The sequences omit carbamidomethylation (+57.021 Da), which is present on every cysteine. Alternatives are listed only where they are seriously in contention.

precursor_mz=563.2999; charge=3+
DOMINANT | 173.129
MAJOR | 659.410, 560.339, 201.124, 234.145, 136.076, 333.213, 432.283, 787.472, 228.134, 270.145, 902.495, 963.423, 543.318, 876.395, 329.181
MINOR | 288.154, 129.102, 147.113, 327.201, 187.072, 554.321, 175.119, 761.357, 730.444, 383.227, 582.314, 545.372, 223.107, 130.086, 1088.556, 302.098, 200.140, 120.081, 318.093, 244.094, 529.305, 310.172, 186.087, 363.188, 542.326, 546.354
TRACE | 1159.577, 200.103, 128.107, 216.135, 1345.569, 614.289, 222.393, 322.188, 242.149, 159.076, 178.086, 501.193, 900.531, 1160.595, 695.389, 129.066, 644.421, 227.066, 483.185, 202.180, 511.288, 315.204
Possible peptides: {"SISIQAGEN[Deamidated]GAVQVVSK": "99%"}
PTMs: deamidation on N9; Molecular formula: C71H122N20O27; Monoisotopic mass: 1686.8788 Da; Error: -0.6 ppm; Share of listed intensity explained: 75%; Cleavages seen: 13 of 16; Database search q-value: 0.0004; Protein: Ribosomal eL28/Mak16 domain-containing protein (BJF96_g4611, A0A2J8DQP3); Neutral mass: 1686.878 Da
Identified fragments: y1 (147.113) | y2 (234.145) | y3 (333.213) | y4 (432.283) | y5 (560.339) | y6 (659.410) | y7 (730.444) | y8 (787.472) | y9 (902.495) | y11 (1088.556) | y12 (1159.577) | b2 (201.124) | b3 (288.154) | b5 (529.305) | y1-H2O (129.102) | y1-NH3 (130.086) | y2-H2O (216.135) | y3-H2O (315.204) | y5-H2O (542.326) | y5-NH3 (543.318) | b3-H2O (270.145) | b4-H2O (383.227) | b5-H2O (511.288) | b6-H2O (582.314) | a2 (173.129) | internal-AG (129.066) | internal-GE-CO (159.076) | internal-GE (187.072) | internal-QA (200.103) | internal-VQ-CO (200.140) | internal-VQ (228.134) | internal-IQ (242.149) | internal-N[Deamidated]GA (244.094) | internal-GEN[Deamidated] (302.098) | internal-VQV (327.201) | internal-SIQ (329.181)

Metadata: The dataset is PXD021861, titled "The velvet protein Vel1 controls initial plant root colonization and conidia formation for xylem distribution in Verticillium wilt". Derived from Verticillium dahliae JR2. Sample details: strain: JR2; material: mycelium; medium: potato dextrose medium; time: 72 h growth; extract: GFP-Trap affinity pull-down. The peptides come from proteins digested with trypsin. Tandem mass spectra were obtained on Q Exactive HF. Charge deconvolution was applied to those fragments whose charge was readable.